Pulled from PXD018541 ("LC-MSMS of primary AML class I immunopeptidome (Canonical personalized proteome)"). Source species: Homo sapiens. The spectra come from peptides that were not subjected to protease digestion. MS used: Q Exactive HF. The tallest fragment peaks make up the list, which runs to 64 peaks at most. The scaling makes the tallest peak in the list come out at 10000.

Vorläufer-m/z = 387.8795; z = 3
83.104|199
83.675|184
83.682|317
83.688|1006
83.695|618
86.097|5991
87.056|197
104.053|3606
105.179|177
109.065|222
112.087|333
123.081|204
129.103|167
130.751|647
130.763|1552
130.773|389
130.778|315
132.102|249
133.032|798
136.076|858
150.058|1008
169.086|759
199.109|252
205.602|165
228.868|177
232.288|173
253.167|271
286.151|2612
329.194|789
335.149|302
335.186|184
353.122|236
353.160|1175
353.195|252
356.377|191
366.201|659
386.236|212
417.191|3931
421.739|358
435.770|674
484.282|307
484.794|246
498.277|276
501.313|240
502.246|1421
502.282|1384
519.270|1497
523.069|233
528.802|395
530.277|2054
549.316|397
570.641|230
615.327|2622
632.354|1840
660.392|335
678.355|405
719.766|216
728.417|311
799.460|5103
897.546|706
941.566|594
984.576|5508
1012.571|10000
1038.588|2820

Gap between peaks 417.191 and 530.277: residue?
The spacing of 113.086 matches leucine or isoleucine (L/I), whose residue mass is 113.084.

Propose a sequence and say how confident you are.
REMLIRVNM
Reliability: near certain, 99%

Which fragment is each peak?
imm. L/I = 86.097; imm. N = 87.056; imm. M = 104.053; imm. R-17 = 112.087; y1 = 150.058; b2 = 286.151; b3 = 417.191; b8-17(2+) = 498.277; y4-17 = 502.246; a4 = 502.282; y4 = 519.270; b4 = 530.277; y5-17 = 615.327; y5 = 632.354; y6-17 = 728.417; b6 = 799.460; a8 = 984.576; b8 = 1012.571

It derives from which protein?
Septin-6 (SEPTIN6, Q14141), residues 275 to 283 (shared; other genes: 2).

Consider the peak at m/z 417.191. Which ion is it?
m/z 417.191 is identified as b3, representing the first 3 residues (REM), charge 1+.